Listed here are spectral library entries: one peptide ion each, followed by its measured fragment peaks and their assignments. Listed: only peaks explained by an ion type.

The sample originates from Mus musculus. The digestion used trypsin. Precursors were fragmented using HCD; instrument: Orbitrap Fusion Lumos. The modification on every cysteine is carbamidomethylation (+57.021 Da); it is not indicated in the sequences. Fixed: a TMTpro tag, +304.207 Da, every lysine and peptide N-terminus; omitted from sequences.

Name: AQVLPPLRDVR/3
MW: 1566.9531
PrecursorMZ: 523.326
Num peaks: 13
175.119 22 y1
274.188 100 y2
305.215 20 whole tag
376.251 11 b1
504.312 17 b2
579.329 5 internal-PPLRD
603.380 22 b3
647.894 51 b9^2
716.465 10 b4
738.425 5 y6-17
755.450 4 y6
835.483 23 y7-17
852.506 10 y7
Est. probability: 99%

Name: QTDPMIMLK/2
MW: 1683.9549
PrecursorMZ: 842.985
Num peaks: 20
101.071 7 Q immonium
305.214 24 whole tag
342.188 6 internal-PMI
405.278 7 a1
433.273 23 b1
451.320 58 y1
473.226 5 internal-PMIM
534.318 8 b2
564.406 22 y2
649.349 100 b3
695.446 26 y3
808.530 16 y4
849.452 6 a5
877.438 24 b5
962.525 6 a6
990.525 28 b6
1036.626 58 y6
1121.565 16 b7
1234.664 9 b8
1252.695 6 y8
Est. probability: 99%

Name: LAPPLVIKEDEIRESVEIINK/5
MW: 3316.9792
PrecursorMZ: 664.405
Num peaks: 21
283.187 3 y2^2
305.215 16 whole tag
390.304 4 a1
418.299 24 b1
451.321 56 y1
489.336 49 b2
548.337 11 y2-17
565.364 90 y2
678.448 14 y3
720.994 3 b8^2
767.124 9 b15^3
774.507 3 y4-17
796.526 11 b5
800.147 12 b16^3
843.034 3 b10^2
843.161 100 b17^3
866.483 3 y12-17^2
880.856 15 b18^3
895.595 5 b6
907.552 4 b11^2
1264.238 5 b17^2
Est. probability: 99%

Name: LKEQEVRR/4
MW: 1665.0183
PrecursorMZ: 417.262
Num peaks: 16
102.055 12 E immonium
112.087 14 R-17 immonium
158.092 9 y1-17
175.119 100 y1
215.648 57 y3^2
305.215 75 whole tag
314.194 14 y2-17
344.199 21 y5^2
413.263 17 y3-17
425.804 27 b2^2
430.291 8 y3
490.328 25 b3^2
542.306 16 y4-17
616.360 10 y7-17^2
618.876 11 b5^2
799.405 15 y6-17
Est. probability: 98%

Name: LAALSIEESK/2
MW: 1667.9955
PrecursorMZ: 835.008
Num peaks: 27
305.214 49 whole tag
390.304 40 a1
418.299 100 b1
451.320 46 y1
489.336 52 b2
532.374 9 a3
538.353 68 y2
560.374 76 b3
645.464 9 a4
667.398 35 y3
673.457 52 b4
742.476 20 b5-18
760.492 34 b5
778.426 10 y4-18
796.440 34 y4
855.557 15 b6-18
873.571 13 b6
874.577 14 b6 M+1
909.518 18 y5
996.561 29 y6
997.559 35 y6 M+1
1002.611 17 b7
1109.629 21 y7
1110.633 23 y7 M+1
1131.644 17 b8
1180.673 12 y8
1251.700 17 y9
Est. probability: 99%